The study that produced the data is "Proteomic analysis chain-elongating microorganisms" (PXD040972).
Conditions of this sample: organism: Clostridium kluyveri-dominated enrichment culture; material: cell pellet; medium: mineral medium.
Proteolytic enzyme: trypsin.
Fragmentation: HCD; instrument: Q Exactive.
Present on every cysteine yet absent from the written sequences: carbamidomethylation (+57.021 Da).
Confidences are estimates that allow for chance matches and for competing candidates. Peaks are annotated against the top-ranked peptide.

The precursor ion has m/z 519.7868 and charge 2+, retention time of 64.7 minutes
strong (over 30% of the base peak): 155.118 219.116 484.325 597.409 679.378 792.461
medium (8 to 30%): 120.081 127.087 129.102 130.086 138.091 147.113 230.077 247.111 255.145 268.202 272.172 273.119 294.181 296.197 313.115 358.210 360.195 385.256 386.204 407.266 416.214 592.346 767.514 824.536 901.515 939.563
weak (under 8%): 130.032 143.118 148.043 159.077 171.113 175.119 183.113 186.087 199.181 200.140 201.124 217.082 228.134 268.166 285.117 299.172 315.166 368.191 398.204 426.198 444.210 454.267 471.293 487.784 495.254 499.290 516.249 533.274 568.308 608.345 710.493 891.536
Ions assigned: 147.113 -> y(1); 294.181 -> y(2); 407.266 -> y(3); 592.346 -> y(5); 679.378 -> y(6); 792.461 -> y(7); 891.536 -> y(8); 247.111 -> b(2); 360.195 -> b(3); 129.102 -> y(1)-H2O; 130.086 -> y(1)-NH3; 183.113 -> b(2)-CH4SO; 296.197 -> b(3)-CH4SO; 454.267 -> b(5)-CH4SO; 568.308 -> b(6)-CH4SO; 219.116 -> a(2); 487.784 -> parent-CH4SO^2+; 273.119 -> int. SAN; 299.172 -> int. ANL; 386.204 -> int. ISAN; 120.081 -> immonium F
Matches:
  M(ox)VISANLFK [near certain]
Mods: oxidation on M1
Molecular formula: C47H79N11O13S
Calculated mass: 1037.5580 Da
Error: +1.1 ppm
Neutral mass: 1037.559 Da